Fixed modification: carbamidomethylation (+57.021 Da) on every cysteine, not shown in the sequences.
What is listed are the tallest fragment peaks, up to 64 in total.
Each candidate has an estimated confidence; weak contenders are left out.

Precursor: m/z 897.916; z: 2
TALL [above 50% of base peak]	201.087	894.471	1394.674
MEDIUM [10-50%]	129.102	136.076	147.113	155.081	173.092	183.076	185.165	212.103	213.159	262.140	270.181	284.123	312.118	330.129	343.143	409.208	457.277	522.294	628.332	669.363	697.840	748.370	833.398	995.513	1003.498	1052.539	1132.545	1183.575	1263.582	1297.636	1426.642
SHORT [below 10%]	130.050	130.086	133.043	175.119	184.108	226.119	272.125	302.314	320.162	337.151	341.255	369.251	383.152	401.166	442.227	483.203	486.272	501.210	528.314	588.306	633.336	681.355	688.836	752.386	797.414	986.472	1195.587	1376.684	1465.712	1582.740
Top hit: EAEAPNMGTPGAFLFDK, 90%
Modified residues: none; Chemical formula: C80H119N19O26S; Calculated monoisotopic mass: 1793.8294 Da; Backbone bonds with an ion: 14 of 16; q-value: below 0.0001; Protein: Thioredoxin-like protein (QR46_3272, A0A132NRN3); Location: 93-109; Organism: Giardia duodenalis; Observed mass: 1793.817 Da; Residues the ladder does not order: P5-N6, G11-A12
Annotated peaks:
129.102 y1-H2O
130.086 y1-NH3
147.113 y1
155.081 int(PG)
173.092 a2
183.076 b2-H2O
184.108 int(PN-CO)
201.087 b2
212.103 int(PN)
226.119 int(PGA)
262.140 y2
272.125 int(AEA)
312.118 b3-H2O
330.129 b3
343.143 int(PNM)
383.152 b4-H2O
401.166 b4
409.208 y3
486.272 int(PGAFL)
501.210 int(PNMGT)
522.294 y4
633.336 int(PGAFLF)
669.363 y5
688.836 y13-H2O^2+
697.840 y13^2+
797.414 y7
833.398 y16^2+
894.471 y8
995.513 y9
1052.539 y10
1183.575 y11
1394.674 y13
1465.712 y14
Likely interfering peptide: VIGVYMEGLNMNEGIR (2+), giving y1 175.119, b2 213.159, b3 270.181, b4 369.251, y5 588.306, y9 1003.498, y10 1132.545, y11 1263.582, y12 1426.642, y14 1582.740

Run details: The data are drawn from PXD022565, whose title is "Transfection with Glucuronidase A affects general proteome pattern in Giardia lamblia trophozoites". Material from Giardia duodenalis assemblage B was analysed. Recorded for this sample: strain: WBC6; material: trophozoites; genotype: wild type (untransfected); medium: modified TYI-S-33. Protein digestion was performed with trypsin. Mass spectrometer Q Exactive HF, fragmentation HCD.